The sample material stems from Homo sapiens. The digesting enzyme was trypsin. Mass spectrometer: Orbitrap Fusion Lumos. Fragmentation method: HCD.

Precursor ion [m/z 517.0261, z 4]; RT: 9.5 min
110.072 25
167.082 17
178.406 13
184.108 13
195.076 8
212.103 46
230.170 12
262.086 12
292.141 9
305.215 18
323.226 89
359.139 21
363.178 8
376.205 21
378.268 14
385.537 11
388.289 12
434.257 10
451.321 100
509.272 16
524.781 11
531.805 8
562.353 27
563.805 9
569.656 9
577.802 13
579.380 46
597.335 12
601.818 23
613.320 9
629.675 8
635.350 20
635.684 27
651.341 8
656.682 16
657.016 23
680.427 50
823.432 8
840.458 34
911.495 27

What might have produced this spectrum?
[TMTpro]-PNM[Oxidation]VTPGHAC[Carbamidomethyl]TQK[TMTpro]
ID confidence: high, 98%

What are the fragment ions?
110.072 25 Imm-H
167.082 17 ?
178.406 13 ?
184.108 13 ?
195.076 8 ?
212.103 46 ?
230.170 12 ?
262.086 12 NM[Oxidation] internal
292.141 9 PGH internal
305.215 18 whole tag
323.226 89 ?
359.139 21 ?
363.178 8 PGHA internal
376.205 21 ?
378.268 14 ?
385.537 11 ?
388.289 12 ?
434.257 10 ?
451.321 100 y1+
509.272 16 ?
524.781 11 y6++
531.805 8 ?
562.353 27 y2-NH3+
563.805 9 ?
569.656 9 ?
577.802 13 b8++
579.380 46 y2+
597.335 12 ?
601.818 23 y8++
613.320 9 b9++
629.675 8 ?
635.350 20 a3+
635.684 27 ?
651.341 8 ?
656.682 16 ?
657.016 23 ?
680.427 50 y3+
823.432 8 y4-NH3+
840.458 34 y4+
911.495 27 y5+

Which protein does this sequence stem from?
Fructose-bisphosphate aldolase A (ALDOA, P04075), residues 231 to 243.

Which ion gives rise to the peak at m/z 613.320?
m/z 613.320 = b9++; the first 9 residues (PNMVTPGHA), charge 2+.